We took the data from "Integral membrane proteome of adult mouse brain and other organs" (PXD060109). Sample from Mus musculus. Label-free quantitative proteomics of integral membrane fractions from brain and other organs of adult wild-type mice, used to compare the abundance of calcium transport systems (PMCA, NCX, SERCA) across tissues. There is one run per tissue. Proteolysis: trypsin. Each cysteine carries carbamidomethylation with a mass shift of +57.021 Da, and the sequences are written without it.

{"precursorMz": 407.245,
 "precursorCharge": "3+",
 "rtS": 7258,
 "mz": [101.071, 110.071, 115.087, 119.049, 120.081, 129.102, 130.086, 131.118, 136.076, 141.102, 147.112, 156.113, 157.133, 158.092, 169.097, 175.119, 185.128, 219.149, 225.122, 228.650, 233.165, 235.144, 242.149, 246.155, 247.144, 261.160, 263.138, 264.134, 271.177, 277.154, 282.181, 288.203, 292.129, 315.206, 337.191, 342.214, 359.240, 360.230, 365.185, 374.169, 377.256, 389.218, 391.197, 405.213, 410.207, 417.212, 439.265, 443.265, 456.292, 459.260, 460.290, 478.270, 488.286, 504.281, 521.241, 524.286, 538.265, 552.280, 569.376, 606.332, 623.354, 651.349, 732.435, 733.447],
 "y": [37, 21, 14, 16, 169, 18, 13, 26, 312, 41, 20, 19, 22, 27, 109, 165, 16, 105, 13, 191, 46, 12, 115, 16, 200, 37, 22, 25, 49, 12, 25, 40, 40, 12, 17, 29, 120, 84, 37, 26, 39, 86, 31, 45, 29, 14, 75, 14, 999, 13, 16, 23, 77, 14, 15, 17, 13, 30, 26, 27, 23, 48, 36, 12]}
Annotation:
101.071: Q immonium
120.081: F immonium
136.076: Y immonium
141.102: internal PA-28
157.133: internal AI-28
158.092: y1-17
169.097: internal PA
175.119: y1
185.128: internal AI
219.149: a2
228.650: y4^2+
233.165: internal FL-28
242.149: internal LQ
247.144: b2
261.160: internal FL
264.134: internal QY-28
271.177: y2-17
277.154: internal YL
282.181: internal LPA
288.203: y2
292.129: internal QY
342.214: b3-18
359.240: y3
360.230: b3
389.218: internal FLQ
405.213: internal LQY
439.265: y4-17
456.292: y4
460.290: a4
488.286: b4
552.280: internal FLQY
569.376: y5
623.354: a5
651.349: b5
732.435: y6
Peptide call: VFLQYLPAIR, probability 0.99
Mods: none
Cleavages seen: 8 of 9
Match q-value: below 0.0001
Protein: Guanine nucleotide-binding protein subunit alpha-13 (Gna13, P27601)
Location: 141-150
Species: Mus musculus
Measured neutral mass: 1218.713 Da
Stretches of unproven order: V1-F2